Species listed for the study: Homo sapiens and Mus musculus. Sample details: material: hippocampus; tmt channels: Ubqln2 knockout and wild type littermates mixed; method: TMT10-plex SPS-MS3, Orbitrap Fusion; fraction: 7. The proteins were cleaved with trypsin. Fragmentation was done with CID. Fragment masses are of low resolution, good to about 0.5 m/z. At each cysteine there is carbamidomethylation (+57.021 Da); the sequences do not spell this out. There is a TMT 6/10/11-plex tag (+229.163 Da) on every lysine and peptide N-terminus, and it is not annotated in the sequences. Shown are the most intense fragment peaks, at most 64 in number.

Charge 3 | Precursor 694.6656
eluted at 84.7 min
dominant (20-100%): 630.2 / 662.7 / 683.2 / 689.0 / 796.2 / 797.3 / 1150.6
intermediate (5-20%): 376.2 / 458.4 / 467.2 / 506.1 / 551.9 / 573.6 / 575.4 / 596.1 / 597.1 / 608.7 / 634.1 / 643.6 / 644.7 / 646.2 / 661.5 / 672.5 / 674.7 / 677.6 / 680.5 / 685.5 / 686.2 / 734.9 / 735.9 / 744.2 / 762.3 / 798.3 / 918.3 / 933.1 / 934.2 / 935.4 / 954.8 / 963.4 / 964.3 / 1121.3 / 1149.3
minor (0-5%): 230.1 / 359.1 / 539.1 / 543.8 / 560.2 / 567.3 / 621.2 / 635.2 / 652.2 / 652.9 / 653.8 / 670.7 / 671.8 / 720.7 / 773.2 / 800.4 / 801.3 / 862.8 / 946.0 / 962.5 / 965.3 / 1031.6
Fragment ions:
  539.1 y4
  596.1 y5
  796.2 y7
  467.2 y8^2+
  560.2 y9^2+
  359.1 b1
  506.1 b2
  634.1 b3
  762.3 b4
  963.4 b6
  1149.3 b7
  643.6 b8^2+
  734.9 b10-H2O^2+
  635.2 b3 13C
  964.3 b6 13C
Assignment: EFQQSNWHTVGCGFR
Estimated confidence: firm, 99%
Calculated mass: 2080.9740 Da | Precursor error: +0.4 ppm | Backbone bonds with an ion: 9 of 14 | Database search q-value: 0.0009 | Protein match: Methionine adenosyltransferase 2 subunit beta (Mat2b, Q99LB6) | Position in protein: 47-61